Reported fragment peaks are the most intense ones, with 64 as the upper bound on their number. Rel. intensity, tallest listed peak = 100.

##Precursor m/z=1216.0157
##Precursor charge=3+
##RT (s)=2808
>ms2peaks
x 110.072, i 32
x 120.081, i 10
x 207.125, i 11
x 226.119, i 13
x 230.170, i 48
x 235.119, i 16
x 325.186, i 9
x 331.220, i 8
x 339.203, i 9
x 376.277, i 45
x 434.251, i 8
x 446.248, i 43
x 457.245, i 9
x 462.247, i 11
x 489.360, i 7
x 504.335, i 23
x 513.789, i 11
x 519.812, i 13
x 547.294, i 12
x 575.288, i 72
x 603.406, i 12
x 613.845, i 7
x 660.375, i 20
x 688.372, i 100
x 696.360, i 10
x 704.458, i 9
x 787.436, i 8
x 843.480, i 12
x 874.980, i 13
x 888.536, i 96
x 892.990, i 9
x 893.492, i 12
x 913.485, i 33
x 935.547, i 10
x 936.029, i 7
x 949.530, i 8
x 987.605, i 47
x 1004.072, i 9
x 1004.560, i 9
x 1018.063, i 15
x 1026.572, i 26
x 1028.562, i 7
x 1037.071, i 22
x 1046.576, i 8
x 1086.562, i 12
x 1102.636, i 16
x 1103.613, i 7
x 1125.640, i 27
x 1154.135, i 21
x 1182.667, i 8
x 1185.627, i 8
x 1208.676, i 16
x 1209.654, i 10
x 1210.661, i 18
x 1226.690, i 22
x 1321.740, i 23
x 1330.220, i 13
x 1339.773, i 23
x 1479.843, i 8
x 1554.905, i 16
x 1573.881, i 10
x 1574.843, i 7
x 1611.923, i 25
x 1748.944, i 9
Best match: [TMT6plex]-TDELPQLVTLPHPNLHGPEILDVPSTVQK[TMT6plex] - 99%
Mods: a TMT 6/10/11-plex tag on the N-terminus and a TMT 6/10/11-plex tag on K29; Mass error: +1.9 ppm; Intensity explained: 86%; Bonds covered: 21 of 28; Taxon: Homo sapiens
Interpreted peaks: 376.277 -> y1; 504.335 -> y2; 603.406 -> y3; 704.458 -> y4; 888.536 -> y6; 987.605 -> y7; 1102.636 -> y8; 1554.905 -> y12; 1611.923 -> y13; 874.980 -> y14++; 1037.071 -> y17++; 1154.135 -> y19++; 1210.661 -> y20++; 1479.843 -> y25++; 331.220 -> b1; 446.248 -> b2; 575.288 -> b3; 688.372 -> b4; 913.485 -> b6; 1026.572 -> b7; 1125.640 -> b8; 1226.690 -> b9; 1339.773 -> b10; 1573.881 -> b12; 787.436 -> b12++; 892.990 -> b14++; 949.530 -> b15++; 1018.063 -> b16++; 1046.576 -> b17++; 1330.220 -> b22++; 1028.562 -> y17-NH3++; 1208.676 -> b9-H2O; 1209.654 -> b9-NH3; 1321.740 -> b10-H2O; 547.294 -> a3; 660.375 -> a4; 207.125 -> PH-CO internal; 226.119 -> PQ internal; 235.119 -> PH internal; 325.186 -> PNL internal; 339.203 -> LPQ internal; 462.247 -> HPNL internal; 696.360 -> PHPNLH internal; 110.072 -> imm(H); 230.170 -> cleaved tag; 893.492 -> b14++ 13C

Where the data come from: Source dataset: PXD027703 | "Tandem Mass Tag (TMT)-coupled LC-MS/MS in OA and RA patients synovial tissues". The sample analysed here came from Homo sapiens. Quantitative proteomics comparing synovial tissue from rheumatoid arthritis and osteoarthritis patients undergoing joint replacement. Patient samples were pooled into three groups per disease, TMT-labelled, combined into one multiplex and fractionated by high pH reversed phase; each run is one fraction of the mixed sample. Proteins were digested with trypsin. The spectra come from Q Exactive, and fragmentation was by HCD.